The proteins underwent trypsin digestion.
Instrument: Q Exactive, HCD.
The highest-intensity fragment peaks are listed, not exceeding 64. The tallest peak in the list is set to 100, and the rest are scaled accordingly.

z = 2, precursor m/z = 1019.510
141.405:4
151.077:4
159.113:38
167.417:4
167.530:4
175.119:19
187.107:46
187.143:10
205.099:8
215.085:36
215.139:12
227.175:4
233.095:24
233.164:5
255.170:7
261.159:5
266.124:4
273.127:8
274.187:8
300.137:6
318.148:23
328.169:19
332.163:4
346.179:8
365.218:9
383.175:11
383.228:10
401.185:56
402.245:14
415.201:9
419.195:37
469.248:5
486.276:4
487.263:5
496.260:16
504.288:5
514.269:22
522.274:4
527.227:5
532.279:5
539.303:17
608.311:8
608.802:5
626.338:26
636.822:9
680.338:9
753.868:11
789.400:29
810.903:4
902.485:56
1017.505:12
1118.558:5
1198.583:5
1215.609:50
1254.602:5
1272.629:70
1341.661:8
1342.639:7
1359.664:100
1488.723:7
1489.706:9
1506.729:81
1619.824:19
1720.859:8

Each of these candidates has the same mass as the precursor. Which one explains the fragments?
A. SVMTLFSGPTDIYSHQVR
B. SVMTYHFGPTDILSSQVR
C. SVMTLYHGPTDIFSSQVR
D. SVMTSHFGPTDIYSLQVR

Answer: A

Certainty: secure, 99%
Assigned peaks:
175.119,y1+
274.187,y2+
402.245,y3+
539.303,y4+
626.338,y5+
789.400,y6+
902.485,y7+
1017.505,y8+
1118.558,y9+
1215.609,y10+
608.311,y10++
1272.629,y11+
636.822,y11++
1359.664,y12+
680.338,y12++
1506.729,y13+
753.868,y13++
1619.824,y14+
1720.859,y15+
187.107,b2+
318.148,b3+
419.195,b4+
532.279,b5+
522.274,y4-NH3+
1198.583,y10-NH3+
1341.661,y12-H2O+
1342.639,y12-NH3+
1488.723,y13-H2O+
1489.706,y13-NH3+
300.137,b3-H2O+
401.185,b4-H2O+
514.269,b5-H2O+
159.113,a2+
504.288,a5+
187.143,TL-CO internal
205.099,MT-CO internal
215.085,MT-H2O internal
215.139,TL internal
233.095,MT internal
233.164,LF-CO internal
261.159,LF internal
266.124,HQ internal
328.169,MTL-H2O internal
332.163,VMT internal
346.179,MTL internal